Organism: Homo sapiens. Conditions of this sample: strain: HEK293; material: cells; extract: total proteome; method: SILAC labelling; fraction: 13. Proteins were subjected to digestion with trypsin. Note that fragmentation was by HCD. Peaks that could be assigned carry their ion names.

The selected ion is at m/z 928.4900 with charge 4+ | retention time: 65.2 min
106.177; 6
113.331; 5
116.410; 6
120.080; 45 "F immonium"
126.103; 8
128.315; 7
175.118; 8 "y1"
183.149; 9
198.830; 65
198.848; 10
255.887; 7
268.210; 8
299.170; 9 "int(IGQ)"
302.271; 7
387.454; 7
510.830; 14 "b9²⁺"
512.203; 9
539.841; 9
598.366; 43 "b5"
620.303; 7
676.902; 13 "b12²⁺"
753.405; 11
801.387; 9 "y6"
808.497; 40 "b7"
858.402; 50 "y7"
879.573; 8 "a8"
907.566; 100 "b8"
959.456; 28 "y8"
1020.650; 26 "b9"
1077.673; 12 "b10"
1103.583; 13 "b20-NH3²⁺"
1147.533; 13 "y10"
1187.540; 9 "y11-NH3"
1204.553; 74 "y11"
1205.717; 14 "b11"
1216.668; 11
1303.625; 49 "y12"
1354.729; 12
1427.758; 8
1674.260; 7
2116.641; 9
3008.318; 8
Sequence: RIQSIPLVIGQFLEAVDQNTAIVGSTTGSNYYVR as its M+1 isotope
Probability: 0.75
Other contenders: RIQSIPLVIGQFLEAVDQN(deam)TAIVGSTTGSNYYVR (confidence 0.10); RIQSIPLVIGQFLEAVDQ(deam)NTAIVGSTTGSNYYVR (confidence 0.05)
Protein match: 26S proteasome regulatory subunit 6B (PSMC4, P43686)
Protein positions: 81-114
Species: Homo sapiens
Measured neutral mass: 3709.931 Da (M+1 peak)